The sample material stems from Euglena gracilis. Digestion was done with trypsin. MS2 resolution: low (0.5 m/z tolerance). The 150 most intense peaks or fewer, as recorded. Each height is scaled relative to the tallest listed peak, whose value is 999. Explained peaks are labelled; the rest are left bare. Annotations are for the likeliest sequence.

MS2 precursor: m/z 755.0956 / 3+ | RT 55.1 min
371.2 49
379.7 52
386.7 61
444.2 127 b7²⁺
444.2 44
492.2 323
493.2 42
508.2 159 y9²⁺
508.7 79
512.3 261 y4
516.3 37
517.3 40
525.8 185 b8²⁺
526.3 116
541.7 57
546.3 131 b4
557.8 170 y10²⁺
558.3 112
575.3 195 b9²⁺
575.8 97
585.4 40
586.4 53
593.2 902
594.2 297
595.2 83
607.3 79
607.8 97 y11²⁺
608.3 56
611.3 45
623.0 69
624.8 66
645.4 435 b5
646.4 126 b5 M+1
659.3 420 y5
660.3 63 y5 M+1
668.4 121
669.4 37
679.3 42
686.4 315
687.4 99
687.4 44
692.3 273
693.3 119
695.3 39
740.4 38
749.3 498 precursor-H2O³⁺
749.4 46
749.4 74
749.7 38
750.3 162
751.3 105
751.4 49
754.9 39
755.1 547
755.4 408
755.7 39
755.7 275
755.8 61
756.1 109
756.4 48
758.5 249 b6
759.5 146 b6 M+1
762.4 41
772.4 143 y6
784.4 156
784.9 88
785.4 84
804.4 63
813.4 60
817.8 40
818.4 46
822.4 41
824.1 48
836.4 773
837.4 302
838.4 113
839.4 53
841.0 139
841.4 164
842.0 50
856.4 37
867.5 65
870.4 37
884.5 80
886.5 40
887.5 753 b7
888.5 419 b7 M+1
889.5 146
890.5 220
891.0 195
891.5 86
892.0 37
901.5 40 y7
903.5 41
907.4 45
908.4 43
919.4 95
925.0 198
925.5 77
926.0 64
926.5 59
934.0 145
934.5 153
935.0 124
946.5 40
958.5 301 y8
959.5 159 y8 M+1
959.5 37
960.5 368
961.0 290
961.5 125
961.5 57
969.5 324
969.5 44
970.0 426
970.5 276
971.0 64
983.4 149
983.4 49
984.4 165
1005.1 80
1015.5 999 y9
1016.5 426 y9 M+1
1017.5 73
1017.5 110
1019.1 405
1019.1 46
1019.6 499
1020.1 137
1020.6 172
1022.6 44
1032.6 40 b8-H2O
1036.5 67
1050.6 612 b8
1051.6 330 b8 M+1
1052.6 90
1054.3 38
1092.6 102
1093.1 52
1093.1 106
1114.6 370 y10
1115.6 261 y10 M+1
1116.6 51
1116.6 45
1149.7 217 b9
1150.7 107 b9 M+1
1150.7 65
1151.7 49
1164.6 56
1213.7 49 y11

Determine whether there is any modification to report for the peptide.
Nope.

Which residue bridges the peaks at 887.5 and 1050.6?
Measured gap 163.1 versus residue mass 163.1: a match to tyrosine (Y).

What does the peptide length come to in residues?
19 residues.

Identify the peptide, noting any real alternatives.
RLYIVLEYVVGGELFSHLR (0.99)

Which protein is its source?
cAMP-dependent protein kinase catalytic subunit (EPK2, Q9SXP9), residues 94 to 112.